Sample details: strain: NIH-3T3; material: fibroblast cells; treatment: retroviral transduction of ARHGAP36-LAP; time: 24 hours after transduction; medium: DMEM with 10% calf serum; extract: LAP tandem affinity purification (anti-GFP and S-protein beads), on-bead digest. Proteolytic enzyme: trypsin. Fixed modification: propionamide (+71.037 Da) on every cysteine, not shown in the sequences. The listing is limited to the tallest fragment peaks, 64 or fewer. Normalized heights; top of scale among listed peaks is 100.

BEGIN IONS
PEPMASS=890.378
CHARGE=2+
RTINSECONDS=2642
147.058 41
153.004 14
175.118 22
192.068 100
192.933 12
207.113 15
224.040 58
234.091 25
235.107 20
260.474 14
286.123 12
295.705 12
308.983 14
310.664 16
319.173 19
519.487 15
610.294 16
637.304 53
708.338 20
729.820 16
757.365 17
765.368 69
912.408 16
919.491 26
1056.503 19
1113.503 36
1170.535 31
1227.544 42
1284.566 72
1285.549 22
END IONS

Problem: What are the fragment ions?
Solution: 175.118 y1, 207.113 a2, 235.107 b2, 319.173 y3, 637.304 y7, 708.338 y8, 729.820 y17++, 765.368 y9, 1056.503 y12, 1113.503 y13, 1170.535 y14, 1227.544 y15, 1284.566 y16

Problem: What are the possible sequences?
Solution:
1. FSSCGGGGGSFGAGGGFGSR: 99%

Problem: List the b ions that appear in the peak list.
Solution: b2.

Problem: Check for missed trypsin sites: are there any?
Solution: None.

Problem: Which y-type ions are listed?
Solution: y1, y3, y7, y8, y9, y12, y13, y14, y15, y16 and y17.